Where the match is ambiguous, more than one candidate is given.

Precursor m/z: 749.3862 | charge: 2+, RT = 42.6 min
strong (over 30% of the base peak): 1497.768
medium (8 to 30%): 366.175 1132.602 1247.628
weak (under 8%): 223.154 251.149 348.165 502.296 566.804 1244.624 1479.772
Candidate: HIDPSGLFEVLDR [fairly confident]
Mods: none | Molecular formula: C67H104N18O21 | Precursor mass error: -3.0 ppm | Matched intensity: 98% | Protein match: Beta-glucosidase (CCNA_02220, A0A0H3C9V1) | Location: 360-372 | Organism: Caulobacter vibrioides | Neutral mass: 1496.758 Da
Ions assigned: 223.15 -> a2, 251.15 -> b2, 348.17 -> b3-H2O, 366.18 -> b3, 502.30 -> y4, 566.80 -> y10 2+, 1132.60 -> y10, 1247.63 -> y11, 1497.77 -> precursor

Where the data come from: Species of origin: Caulobacter vibrioides NA1000. Experimental condition: strain: NA1000; material: whole cells. Proteolysis was carried out with trypsin. Instrument for these spectra: timsTOF Pro.